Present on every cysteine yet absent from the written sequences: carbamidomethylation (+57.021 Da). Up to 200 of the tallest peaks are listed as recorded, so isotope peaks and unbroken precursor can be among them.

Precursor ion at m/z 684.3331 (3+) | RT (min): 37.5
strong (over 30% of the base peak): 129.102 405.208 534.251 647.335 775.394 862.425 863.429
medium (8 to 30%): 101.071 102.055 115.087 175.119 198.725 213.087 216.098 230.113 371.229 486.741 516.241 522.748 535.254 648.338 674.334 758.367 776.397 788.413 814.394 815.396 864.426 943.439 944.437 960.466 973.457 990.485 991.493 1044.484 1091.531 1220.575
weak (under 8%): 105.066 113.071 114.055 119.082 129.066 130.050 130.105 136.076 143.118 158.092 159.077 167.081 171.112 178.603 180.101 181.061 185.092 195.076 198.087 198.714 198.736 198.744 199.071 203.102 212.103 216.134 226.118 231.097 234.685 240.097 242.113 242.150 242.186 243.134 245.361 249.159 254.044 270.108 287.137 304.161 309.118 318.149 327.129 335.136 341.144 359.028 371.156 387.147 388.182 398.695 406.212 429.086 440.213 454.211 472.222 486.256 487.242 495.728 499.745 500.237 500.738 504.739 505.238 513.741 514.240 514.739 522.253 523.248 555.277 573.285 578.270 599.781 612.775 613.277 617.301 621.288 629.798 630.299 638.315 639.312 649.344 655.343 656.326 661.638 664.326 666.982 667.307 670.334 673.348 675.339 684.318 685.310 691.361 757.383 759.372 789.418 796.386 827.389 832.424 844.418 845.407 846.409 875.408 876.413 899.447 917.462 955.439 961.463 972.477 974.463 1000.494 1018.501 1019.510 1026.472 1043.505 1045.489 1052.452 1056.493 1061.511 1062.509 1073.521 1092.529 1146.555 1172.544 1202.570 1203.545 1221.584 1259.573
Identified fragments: 175.119: y1 +R | 304.161: y2 +E | 405.208: y3 +T | 534.251: y4 +E | 647.335: y5 +L | 775.394: y6 +Q | 862.425: y7 +S | 990.485: y8 +Q | 1091.531: y9 +T | 1220.575: y10 +E | 242.186: b2 +KL | 371.229: b3 +E | 486.256: b4 +D | 573.285: b5 +S | 674.334: b6 +T | 960.466: b8 +R[Deamidated]E | 1061.511: b9 +T | 158.092: y1-NH3 | 287.137: y2-NH3 | 388.182: y3-NH3 | 516.241: y4-H2O | 757.383: y6-H2O | 758.367: y6-NH3 | 844.418: y7-H2O | 972.477: y8-H2O | 973.457: y8-NH3 | 486.741: y8-H2O++ | 1073.521: y9-H2O | 1202.570: y10-H2O | 1203.545: y10-NH3 | 555.277: b5-H2O | 656.326: b6-H2O | 814.394: b7-NH3 | 943.439: b8-NH3 | 472.222: b8-NH3++ | 1043.505: b9-H2O | 1044.484: b9-NH3 | 522.253: b9-H2O++ | 522.748: b9-NH3++ | 1172.544: b10-NH3 | 1259.573: b11-NH3 | 629.798: b11-H2O++ | 198.087: int(QS-H2O) | 203.102: int(ET-CO) | 212.103: int(TQ-H2O) | 213.087: int(ET-H2O) | 216.098: int(QS) | 230.113: int(TQ) | 231.097: int(ET) | 242.150: int(QL) | 243.134: int(LE) | 101.071: imm(Q) | 102.055: imm(E) | 406.212: y3 isotope | 487.242: y8-H2O++ isotope | 523.248: b9-NH3++ isotope | 535.254: y4 isotope | 648.338: y5 isotope | 649.344: y5 2nd isotope | 675.339: b6 isotope | 759.372: y6-NH3 isotope | 776.397: y6 isotope | 815.396: b7-NH3 isotope | 863.429: y7 isotope | 864.426: y7 2nd isotope | 944.437: b8-NH3 isotope | 961.463: b8 isotope | 974.463: y8-NH3 isotope | 991.493: y8 isotope | 1045.489: b9-NH3 isotope | 1062.509: b9 isotope | 1092.529: y9 isotope | 1221.584: y10 isotope
Likeliest peptide: KLEDSTR[Deamidated]ETQSQLETER 0.99
Chemical formula: C82H139N25O36; Share of listed intensity explained: 73%; Protein: Desmoplakin (DSP, P15924); Taxon: Homo sapiens; Residues whose order the peaks leave open: K1-L2

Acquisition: Source species: Homo sapiens. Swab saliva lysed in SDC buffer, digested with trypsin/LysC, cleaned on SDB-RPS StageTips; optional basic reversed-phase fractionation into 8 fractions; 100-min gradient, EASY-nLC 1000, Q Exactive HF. Sample conditions: material: saliva; clinical group: healthy; fraction: 8. The sample was digested using trypsin. The fragments were produced by HCD.